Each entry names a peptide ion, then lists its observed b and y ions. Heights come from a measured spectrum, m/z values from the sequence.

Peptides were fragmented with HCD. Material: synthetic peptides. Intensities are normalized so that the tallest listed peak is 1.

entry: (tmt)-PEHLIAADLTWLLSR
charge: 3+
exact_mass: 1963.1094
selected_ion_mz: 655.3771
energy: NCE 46
mz: [175.119, 262.151, 297.166, 353.708, 375.235, 410.250, 445.768, 456.266, 488.319, 538.801, 593.324, 595.343, 674.398, 706.409, 775.446, 819.493, 888.530, 890.530, 1003.557, 1074.594, 1076.594, 1145.631, 1258.715]
int: [0.170, 0.070, 0.700, 0.210, 0.070, 0.050, 0.050, 0.930, 0.100, 0.040, 1.000, 0.040, 0.090, 0.150, 0.080, 0.020, 0.080, 0.020, 0.030, 0.030, 0.020, 0.060, 0.010]
ann: ["y1", "y2", "b3++", "b4++", "y3", "b5++", "b6++", "b2", "y4", "b8++", "b3", "b9++", "y5", "b4", "y6", "b5", "y7", "b6", "y8", "y9", "b8", "y10", "y11"]

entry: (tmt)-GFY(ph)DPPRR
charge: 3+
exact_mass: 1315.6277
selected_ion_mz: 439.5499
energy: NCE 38
mz: [175.119, 214.640, 263.166, 287.192, 428.273, 434.260, 525.326, 640.353, 677.290, 792.317]
int: [0.170, 0.140, 1.000, 0.050, 0.160, 0.090, 0.030, 0.010, 0.050, 0.210]
ann: ["y1", "y3++", "y4++", "b1", "y3", "b2", "y4", "y5", "b3", "b4"]

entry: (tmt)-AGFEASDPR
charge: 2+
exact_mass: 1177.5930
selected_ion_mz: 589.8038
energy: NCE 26
mz: [175.119, 272.172, 301.207, 545.268, 634.340, 705.377, 907.436]
int: [0.020, 1.000, 0.010, 0.010, 0.020, 0.010, 0.920]
ann: ["y1", "y2", "b1", "y5", "b4", "b5", "b7"]

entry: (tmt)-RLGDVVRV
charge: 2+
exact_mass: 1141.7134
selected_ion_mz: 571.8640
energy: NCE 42
mz: [274.187, 336.206, 373.256, 385.740, 386.271, 435.274, 472.324, 513.325, 556.377, 587.351, 644.373, 671.404, 757.457, 770.472, 869.541]
int: [0.150, 1.000, 0.920, 0.170, 0.280, 0.190, 0.800, 0.370, 0.090, 0.030, 0.090, 0.930, 0.220, 0.150, 0.240]
ann: ["y2", "b4++", "y3", "b5++", "b1", "b6++", "y4", "b7++", "b3", "y5", "y6", "b4", "y7", "b5", "b6"]

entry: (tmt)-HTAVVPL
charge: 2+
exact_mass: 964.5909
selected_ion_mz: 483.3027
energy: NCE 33
mz: [229.155, 319.695, 328.223, 367.229, 369.229, 468.277, 539.314, 638.382, 737.451]
int: [1.000, 0.130, 0.030, 0.040, 0.020, 0.060, 0.240, 0.530, 0.380]
ann: ["y2", "b4++", "y3", "b1", "b5++", "b2", "b3", "b4", "b5"]

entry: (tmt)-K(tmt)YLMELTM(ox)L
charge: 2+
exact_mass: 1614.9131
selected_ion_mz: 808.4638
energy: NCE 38
mz: [279.137, 380.185, 497.812, 562.333, 587.428, 618.875, 669.399, 742.917, 750.491, 863.576, 994.616, 1123.659, 1236.743, 1337.790]
int: [0.120, 0.060, 0.210, 1.000, 0.110, 0.490, 0.370, 0.020, 0.070, 0.090, 0.080, 0.200, 0.070, 0.030]
ann: ["y2", "y3", "b4++", "b5++", "b1", "b6++", "b7++", "b8++", "b2", "b3", "b4", "b5", "b6", "b7"]

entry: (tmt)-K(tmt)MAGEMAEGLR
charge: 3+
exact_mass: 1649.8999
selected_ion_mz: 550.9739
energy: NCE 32
mz: [175.119, 288.203, 294.218, 345.224, 359.738, 395.257, 423.767, 488.289, 553.809, 589.327, 653.849, 676.345, 682.359, 738.901, 862.409, 933.446, 1064.486]
int: [0.520, 0.040, 0.170, 0.400, 0.130, 0.220, 0.060, 0.400, 0.300, 0.370, 0.660, 0.150, 1.000, 0.210, 0.160, 0.120, 0.100]
ann: ["y1", "y2", "b1++", "y3", "b2++", "b3++", "b4++", "b5++", "b6++", "b7++", "b8++", "y6", "b9++", "b10++", "y8", "y9", "y10"]

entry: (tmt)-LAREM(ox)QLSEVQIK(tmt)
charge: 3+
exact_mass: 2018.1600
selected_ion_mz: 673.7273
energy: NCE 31
mz: [245.184, 285.700, 309.213, 343.254, 350.221, 358.747, 376.276, 414.291, 423.739, 466.784, 487.768, 489.360, 523.326, 544.310, 587.826, 617.418, 701.882, 716.487, 725.395, 765.911, 803.445, 822.453, 838.964, 845.529, 932.561, 974.529, 1045.646, 1087.613, 1173.704, 1303.688, 1320.740, 1530.815, 1643.899]
int: [0.010, 0.070, 0.070, 0.080, 0.130, 0.080, 1.000, 0.040, 0.160, 0.010, 0.130, 0.760, 0.010, 0.250, 0.180, 0.910, 0.490, 0.480, 0.020, 0.560, 0.020, 0.190, 0.110, 0.180, 0.840, 0.020, 0.070, 0.030, 0.040, 0.060, 0.010, 0.020, 0.010]
ann: ["y2++", "b3++", "y3++", "b1", "b4++", "y4++", "y1", "b2", "b5++", "y6++", "b6++", "y2", "y7++", "b7++", "b8++", "y3", "b10++", "y4", "y10++", "b11++", "y11++", "b12++", "y12++", "y5", "y6", "b6", "y7", "b7", "y8", "b9", "y9", "b11", "b12"]

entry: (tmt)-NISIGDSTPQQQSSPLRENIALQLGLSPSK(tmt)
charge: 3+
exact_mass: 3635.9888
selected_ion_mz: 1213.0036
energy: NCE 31
mz: [344.213, 376.276, 457.297, 544.329, 560.361, 647.393, 657.413, 817.498, 829.462, 916.494, 930.582, 983.088, 1017.541, 1058.641, 1070.120, 1084.561, 1134.150, 1233.643, 1290.185, 1310.735, 1354.214, 1404.775, 1410.756, 1439.267, 1490.799, 1495.809, 1539.325, 1547.341, 1590.857]
int: [0.200, 0.300, 0.300, 0.200, 0.700, 0.400, 0.200, 0.400, 0.800, 0.100, 0.200, 0.100, 0.300, 0.100, 0.100, 0.100, 0.100, 0.200, 0.300, 0.600, 0.400, 1.000, 0.300, 0.100, 0.400, 0.200, 0.200, 0.100, 0.200]
ann: ["b1", "y1", "b2", "b3", "y3", "y4", "b4", "y6", "b6", "b7", "y7", "y16++", "b8", "y8", "y18++", "b18++", "y19++", "b21++", "b22++", "y22++", "b23++", "y24++", "b24++", "b25++", "y26++", "b26++", "b27++", "y27++", "y28++"]

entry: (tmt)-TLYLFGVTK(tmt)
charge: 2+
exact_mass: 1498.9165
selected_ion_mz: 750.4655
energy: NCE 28
mz: [331.218, 376.276, 444.302, 477.323, 576.392, 607.365, 633.413, 720.449, 780.482, 867.518, 893.566, 924.539, 1023.608, 1056.629, 1124.655, 1169.713]
int: [0.460, 0.360, 0.700, 0.630, 0.180, 0.800, 0.890, 0.960, 1.000, 0.500, 0.550, 0.200, 0.320, 0.470, 0.140, 0.290]
ann: ["b1", "y1", "b2", "y2", "y3", "b3", "y4", "b4", "y5", "b5", "y6", "b6", "b7", "y7", "b8", "y8"]

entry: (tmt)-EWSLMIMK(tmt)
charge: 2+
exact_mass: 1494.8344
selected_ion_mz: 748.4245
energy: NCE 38
mz: [359.213, 376.276, 507.316, 545.292, 620.400, 632.324, 745.408, 751.441, 864.525, 876.449, 951.557, 989.533, 1120.573, 1137.636]
int: [1.000, 0.570, 0.500, 0.230, 0.260, 0.320, 0.340, 0.250, 0.100, 0.350, 0.150, 0.170, 0.060, 0.140]
ann: ["b1", "y1", "y2", "b2", "y3", "b3", "b4", "y4", "y5", "b5", "y6", "b6", "b7", "y7"]

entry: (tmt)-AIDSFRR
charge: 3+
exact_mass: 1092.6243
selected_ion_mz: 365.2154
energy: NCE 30
mz: [166.114, 175.119, 239.648, 283.164, 301.207, 331.220, 340.677, 397.219, 414.291, 460.264, 529.318, 565.320, 616.350, 680.347, 763.419]
int: [0.010, 0.310, 0.030, 1.000, 0.220, 0.020, 0.010, 0.040, 0.150, 0.070, 0.490, 0.020, 0.060, 0.020, 0.020]
ann: ["y2++", "y1", "y3++", "y4++", "b1", "y2", "y5++", "y6++", "b2", "b6++", "b3", "y4", "b4", "y5", "b5"]